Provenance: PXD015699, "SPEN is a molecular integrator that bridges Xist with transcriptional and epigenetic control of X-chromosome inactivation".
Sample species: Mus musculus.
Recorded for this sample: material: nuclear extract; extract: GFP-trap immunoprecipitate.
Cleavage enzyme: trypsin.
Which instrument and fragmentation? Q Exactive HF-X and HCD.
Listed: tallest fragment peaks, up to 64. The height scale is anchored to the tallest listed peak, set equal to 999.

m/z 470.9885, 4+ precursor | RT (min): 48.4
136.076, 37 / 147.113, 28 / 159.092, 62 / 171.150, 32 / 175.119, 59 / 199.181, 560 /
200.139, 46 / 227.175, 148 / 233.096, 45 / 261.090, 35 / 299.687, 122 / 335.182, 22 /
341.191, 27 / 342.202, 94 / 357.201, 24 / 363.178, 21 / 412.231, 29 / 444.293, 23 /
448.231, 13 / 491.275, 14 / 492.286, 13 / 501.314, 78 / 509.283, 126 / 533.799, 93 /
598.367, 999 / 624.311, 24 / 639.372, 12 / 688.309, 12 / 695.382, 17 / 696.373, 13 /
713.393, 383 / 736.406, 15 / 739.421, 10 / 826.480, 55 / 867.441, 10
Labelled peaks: 147.113 y1 +K, 341.191 y3 +GH, 412.231 y4 +A, 509.283 y5 +P, 624.311 y6 +D, 261.090 b2 +ME, 688.309 b5 +WQL, 233.096 a2, 159.092 immonium W
Possible sequences:
1. MEWQLKAQELDPAGHK (confidence 90%)
Modifications: none
Formula: C83H129N23O25S
Theoretical neutral mass: 1879.9251 Da
Bonds covered: 7 of 15
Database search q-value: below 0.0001
From protein: Ankyrin repeat domain-containing protein 11 (Ankrd11, E9Q4F7)
Position in protein: 2602-2617
Measured neutral mass: 1879.925 Da